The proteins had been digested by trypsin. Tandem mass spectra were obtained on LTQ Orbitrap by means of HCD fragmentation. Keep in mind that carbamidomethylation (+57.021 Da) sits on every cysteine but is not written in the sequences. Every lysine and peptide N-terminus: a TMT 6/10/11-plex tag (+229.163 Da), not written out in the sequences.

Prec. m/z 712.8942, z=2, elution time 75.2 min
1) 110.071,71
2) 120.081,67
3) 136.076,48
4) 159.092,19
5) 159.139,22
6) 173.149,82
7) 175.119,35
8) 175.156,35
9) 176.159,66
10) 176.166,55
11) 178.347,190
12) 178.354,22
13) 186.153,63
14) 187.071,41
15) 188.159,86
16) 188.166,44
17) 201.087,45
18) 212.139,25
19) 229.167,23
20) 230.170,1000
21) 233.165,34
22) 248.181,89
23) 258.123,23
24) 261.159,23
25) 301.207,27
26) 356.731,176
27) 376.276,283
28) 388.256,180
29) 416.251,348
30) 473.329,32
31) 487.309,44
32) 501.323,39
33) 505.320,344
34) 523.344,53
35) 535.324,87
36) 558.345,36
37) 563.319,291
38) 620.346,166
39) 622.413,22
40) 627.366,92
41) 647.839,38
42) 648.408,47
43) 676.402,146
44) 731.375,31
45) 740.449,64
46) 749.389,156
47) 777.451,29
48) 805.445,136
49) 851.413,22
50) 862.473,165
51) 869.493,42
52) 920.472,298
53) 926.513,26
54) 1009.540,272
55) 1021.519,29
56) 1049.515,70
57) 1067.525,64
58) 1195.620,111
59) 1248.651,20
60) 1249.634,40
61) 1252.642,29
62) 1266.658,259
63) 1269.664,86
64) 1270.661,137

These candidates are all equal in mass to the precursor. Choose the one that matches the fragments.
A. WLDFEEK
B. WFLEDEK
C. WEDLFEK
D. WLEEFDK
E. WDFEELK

B (WFLEDEK). Matched b and y ions per candidate: 6 for A, 12 for B, 6 for C, 4 for D and 4 for E.

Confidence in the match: almost certain, 99%
Interpreted peaks: 376.276 y1; 505.320 y2; 620.346 y3; 749.389 y4; 862.473 y5; 1009.540 y6; 416.251 b1; 563.319 b2; 676.402 b3; 805.445 b4; 920.472 b5; 1049.515 b6; 487.309 y2-H2O; 731.375 y4-H2O; 388.256 a1; 535.324 a2; 648.408 a3; 777.451 a4; 1021.519 a6; 233.165 FL-CO internal; 261.159 FL internal; 120.081 immonium F; 159.092 immonium W; 230.170 whole tag